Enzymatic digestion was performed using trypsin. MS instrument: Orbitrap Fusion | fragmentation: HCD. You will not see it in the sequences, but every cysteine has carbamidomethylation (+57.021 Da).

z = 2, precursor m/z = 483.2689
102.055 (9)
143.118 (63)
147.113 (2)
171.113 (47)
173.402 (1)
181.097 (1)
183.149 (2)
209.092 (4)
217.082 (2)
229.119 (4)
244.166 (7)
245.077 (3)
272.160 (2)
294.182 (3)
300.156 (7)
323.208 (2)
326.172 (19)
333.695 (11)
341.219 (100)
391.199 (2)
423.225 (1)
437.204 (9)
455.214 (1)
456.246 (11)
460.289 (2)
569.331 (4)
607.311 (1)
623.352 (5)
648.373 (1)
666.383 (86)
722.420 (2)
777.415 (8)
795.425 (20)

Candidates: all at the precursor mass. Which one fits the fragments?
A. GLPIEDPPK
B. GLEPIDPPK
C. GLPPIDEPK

Answer: B

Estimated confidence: 99%
Fragment ions: 147.113: y1; 244.166: y2; 341.219: y3; 456.246: y4; 569.331: y5; 666.383: y6; 333.695: y6^2; 795.425: y7; 171.113: b2; 300.156: b3; 323.208: y3-H2O; 648.373: y6-H2O; 777.415: y7-H2O; 607.311: b6-H2O; 143.118: a2; 272.160: a3; 229.119: int(ID); 326.172: int(PID); 423.225: int(PIDP); 455.214: int(EPID); 102.055: E immonium